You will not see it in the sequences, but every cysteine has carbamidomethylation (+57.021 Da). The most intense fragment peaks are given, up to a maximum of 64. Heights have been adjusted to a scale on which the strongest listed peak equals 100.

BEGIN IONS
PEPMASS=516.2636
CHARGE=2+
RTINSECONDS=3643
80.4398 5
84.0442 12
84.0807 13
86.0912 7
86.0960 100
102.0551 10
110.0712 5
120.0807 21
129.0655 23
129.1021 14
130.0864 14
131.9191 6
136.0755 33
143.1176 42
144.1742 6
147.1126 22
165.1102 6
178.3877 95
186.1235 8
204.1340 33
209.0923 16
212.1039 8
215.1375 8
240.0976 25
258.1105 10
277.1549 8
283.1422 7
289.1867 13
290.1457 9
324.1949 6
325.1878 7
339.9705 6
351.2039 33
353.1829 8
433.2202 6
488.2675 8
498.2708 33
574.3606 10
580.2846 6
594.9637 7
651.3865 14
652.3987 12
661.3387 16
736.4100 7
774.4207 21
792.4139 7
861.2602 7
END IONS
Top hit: EQLYFFGK (confidence 99%)
Modified residues: none
Calculated mass: 1030.5124 Da
Error: +0.3 ppm
Cleavages seen: 6 of 7
From protein: Ferroxidase HEPHL1 (HEPHL1, Q6MZM0)
Residues: 1098-1105
Organism: Homo sapiens
Neutral mass: 1030.513 Da
Residues the ladder does not order: E1-Q2
Explained peaks:
86.10  imm. L/I
351.20  y3
136.08  imm. Y
204.13  y2
498.27  y4
240.10  b2-H2O
147.11  y1
120.08  imm. F
774.42  y6
661.34  y5
129.10  y1-H2O
130.09  y1-NH3
84.08  imm. K-NH3
84.04  imm. E-H2O
258.11  b2
102.06  a1
186.12  y2-H2O
353.18  b3-H2O
277.15  int. LY

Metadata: The sample was taken from Homo sapiens. Paired proteomic study of facial skin from professional drivers, whose one side of the face receives more sun through the vehicle window than the other. Each participant gave one sample from each side of the face; this dataset is the validation cohort of seven bus drivers, compared to an earlier cohort measured on another instrument. The sample: material: facial skin (microdermabrasion sample). Cleaved with trypsin. Which instrument and fragmentation? Orbitrap Fusion Lumos and HCD.